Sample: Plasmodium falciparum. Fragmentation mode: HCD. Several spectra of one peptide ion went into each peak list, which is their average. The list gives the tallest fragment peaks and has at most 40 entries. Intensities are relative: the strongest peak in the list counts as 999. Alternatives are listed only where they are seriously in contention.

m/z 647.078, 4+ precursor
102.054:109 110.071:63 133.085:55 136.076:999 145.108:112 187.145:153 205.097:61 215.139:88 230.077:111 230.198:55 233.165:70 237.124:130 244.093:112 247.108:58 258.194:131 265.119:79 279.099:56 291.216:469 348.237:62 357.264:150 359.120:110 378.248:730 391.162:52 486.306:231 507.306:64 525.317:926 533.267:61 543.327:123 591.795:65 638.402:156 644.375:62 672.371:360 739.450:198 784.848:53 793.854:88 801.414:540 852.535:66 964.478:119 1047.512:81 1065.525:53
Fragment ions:
291.216 y1
378.248 y2
525.317 y3
638.402 y4
739.450 y5
852.535 y6
258.194 b1
357.264 b2
486.306 b3
543.327 b4
672.371 b5
801.414 b6
964.478 b7
1065.525 b8
507.306 y3-H2O
1047.512 b8-H2O
230.198 a1
644.375 a5
187.145 int(LT-CO)
215.139 int(LT)
230.077 int(DN)
237.124 int(YT-CO)
244.093 int(NE)
247.108 int(YT-H2O)
265.119 int(YT)
279.099 int(YD)
359.120 int(DNE)
391.162 int(NEF)
102.054 immonium E
136.076 immonium Y
145.108 whole tag
Candidate sequences:
#1 (itraq4)-LVEGEEYTYDNEFLTIFSK(itraq4)	99%
PTMs: an iTRAQ 4-plex tag on the N-terminus and an iTRAQ 4-plex tag on K19
Formula: C114[13C]6H177N23[15N]2O38
Calculated mass: 2584.2828 Da
Bonds covered: 14 of 18
Taxon: Plasmodium falciparum